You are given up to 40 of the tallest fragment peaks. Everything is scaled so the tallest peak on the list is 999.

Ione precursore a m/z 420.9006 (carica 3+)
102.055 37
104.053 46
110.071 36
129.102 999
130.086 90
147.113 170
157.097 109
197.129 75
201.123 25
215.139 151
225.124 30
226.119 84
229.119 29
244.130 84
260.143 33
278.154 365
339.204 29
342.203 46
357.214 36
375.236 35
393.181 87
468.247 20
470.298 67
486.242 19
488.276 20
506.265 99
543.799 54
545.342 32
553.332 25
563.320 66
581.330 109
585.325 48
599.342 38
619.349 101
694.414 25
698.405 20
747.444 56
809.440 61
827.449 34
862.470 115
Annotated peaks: {"147.113": "y1+ +K", "278.154": "y2+ +M", "393.181": "y3+ +D", "506.265": "y4+ +L", "619.349": "y5+ +L", "747.444": "y6+ +K", "862.470": "y7+ +D", "488.276": "y8++ +L", "157.097": "b2+ +GV", "130.086": "y1-NH3+", "260.143": "y2-H2O+", "543.799": "y9-H2O++", "129.102": "a2+", "201.123": "VE-CO internal", "229.119": "VE internal", "244.130": "DK internal", "342.203": "VEL internal", "357.214": "LDK internal", "470.298": "LDKL internal", "102.055": "E immonium", "104.053": "M immonium"}
Leading candidate: GVELDKLLDMK
Assignment confidence: very high
Alternatives: none
Modifications: none; Elemental formula: C55H97N13O18S; Calculated monoisotopic mass: 1259.6795 Da; Precursor mass error: +0.4 ppm; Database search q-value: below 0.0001; Source protein: Ribosomal protein RPS15 (TGRH88_024580, A0A7J6K8A0); Position in protein: 24-34; Organism: Toxoplasma gondii; Neutral mass: 1259.680 Da; Stretches of unproven order: G1-V2

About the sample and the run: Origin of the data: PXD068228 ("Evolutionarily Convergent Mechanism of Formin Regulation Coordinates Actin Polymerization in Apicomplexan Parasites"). Sample species: Toxoplasma gondii ME49. Sample details: strain: ME49; extract: in-gel tryptic digest. The proteins underwent trypsin digestion. The mass spectrometer was Orbitrap Eclipse.